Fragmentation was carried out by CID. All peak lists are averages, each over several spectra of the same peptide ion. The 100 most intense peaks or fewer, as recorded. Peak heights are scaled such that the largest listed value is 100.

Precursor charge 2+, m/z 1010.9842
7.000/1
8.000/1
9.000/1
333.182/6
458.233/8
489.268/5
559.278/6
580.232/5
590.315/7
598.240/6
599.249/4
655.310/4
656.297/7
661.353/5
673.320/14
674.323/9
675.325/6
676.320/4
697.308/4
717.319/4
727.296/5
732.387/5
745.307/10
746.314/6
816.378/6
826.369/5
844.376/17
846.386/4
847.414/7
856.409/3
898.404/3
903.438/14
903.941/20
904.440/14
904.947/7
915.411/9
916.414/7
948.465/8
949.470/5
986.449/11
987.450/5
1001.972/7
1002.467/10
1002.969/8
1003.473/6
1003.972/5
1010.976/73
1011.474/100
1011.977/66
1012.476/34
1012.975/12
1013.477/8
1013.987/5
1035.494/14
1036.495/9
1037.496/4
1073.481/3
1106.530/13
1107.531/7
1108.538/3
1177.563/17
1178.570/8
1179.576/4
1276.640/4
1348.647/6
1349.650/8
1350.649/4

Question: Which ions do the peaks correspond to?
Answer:
- 333.18: y3 +ASR
- 489.27: y5 +GV
- 590.32: y6 +T
- 661.35: y7 +A
- 732.39: y8 +A
- 847.41: y9 +D
- 948.47: y10 +T
- 1035.49: y11 +S
- 1106.53: y12 +A
- 1177.56: y13 +A
- 1276.64: y14 +V
- 598.24: b5
- 745.31: b6 +F
- 844.38: b7 +V
- 915.41: b8 +A
- 986.45: b9 +A
- 1073.48: b10 +S
- 580.23: b5-H2O
- 727.30: b6-H2O
- 826.37: b7-H2O
- 717.32: a6
- 816.38: a7
- 1001.97: precursor-H2O(2+)
- 1002.47: precursor-NH3(2+)
- 1010.98: precursor(2+)
- 599.25: b5 13C
- 746.31: b6 13C
- 916.41: b8 13C
- 949.47: y10 13C
- 987.45: b9 13C
- 1002.97: precursor-NH3(2+) 13C
- 1003.47: precursor-NH3(2+) 13C2
- 1003.97: precursor-NH3(2+) 13C3
- 1011.47: precursor(2+) 13C
- 1011.98: precursor(2+) 13C2
- 1012.48: precursor(2+) 13C3
- 1036.50: y11 13C
- 1037.50: y11 13C2
- 1107.53: y12 13C
- 1108.54: y12 13C2
- 1178.57: y13 13C
- 1179.58: y13 13C2

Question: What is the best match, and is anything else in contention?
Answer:
1. YFGTEFVAASTDAATGVASR: 99%